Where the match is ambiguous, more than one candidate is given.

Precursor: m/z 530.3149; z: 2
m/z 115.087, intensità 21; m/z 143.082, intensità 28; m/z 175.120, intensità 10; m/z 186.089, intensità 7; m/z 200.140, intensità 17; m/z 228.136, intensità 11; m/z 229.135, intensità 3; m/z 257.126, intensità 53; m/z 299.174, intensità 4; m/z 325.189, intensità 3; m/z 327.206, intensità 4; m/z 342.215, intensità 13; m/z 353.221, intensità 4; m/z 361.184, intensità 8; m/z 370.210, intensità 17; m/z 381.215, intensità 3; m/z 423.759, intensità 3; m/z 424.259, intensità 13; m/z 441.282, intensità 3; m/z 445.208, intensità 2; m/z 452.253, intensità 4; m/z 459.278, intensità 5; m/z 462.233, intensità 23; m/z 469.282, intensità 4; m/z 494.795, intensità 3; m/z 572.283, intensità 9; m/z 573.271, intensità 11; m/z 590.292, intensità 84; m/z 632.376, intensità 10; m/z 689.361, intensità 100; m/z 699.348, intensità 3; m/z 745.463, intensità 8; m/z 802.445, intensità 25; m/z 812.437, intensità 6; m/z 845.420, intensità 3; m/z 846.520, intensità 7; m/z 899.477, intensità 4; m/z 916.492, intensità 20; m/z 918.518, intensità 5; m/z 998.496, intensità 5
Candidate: AAATLSEKIR
Estimated confidence: 0.99
Competing matches: nothing close
PTMs: none; Chemical formula: C45H82N14O15; Backbone bonds with an ion: 6 of 9; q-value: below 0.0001; Protein match: 3-hydroxyacyl-CoA dehydrogenase, NAD binding domain protein (DEACI_1576, A0A8S0WYR0); Protein positions: 339-348; Observed mass: 1058.615 Da; Order not fixed by the main ion series: S6-I9
Interpreted peaks: y1 at 175.120, y5 at 632.376, y6 at 745.463, y7++ at 423.759, y8++ at 459.278, y9++ at 494.795, b2 at 143.082, a2 at 115.087

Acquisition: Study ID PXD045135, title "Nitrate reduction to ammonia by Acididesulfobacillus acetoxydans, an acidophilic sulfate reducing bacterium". Organism: Acididesulfobacillus acetoxydans. Experimental condition: strain: DSM 29876; material: cells; medium: anoxic basal medium with glycerol and yeast extract; time: mid-exponential phase; treatment: sulfate as electron acceptor (20 mM sulfate). Peptides were produced with trypsin as the protease. Acquisition: HCD on Orbitrap Exploris 480.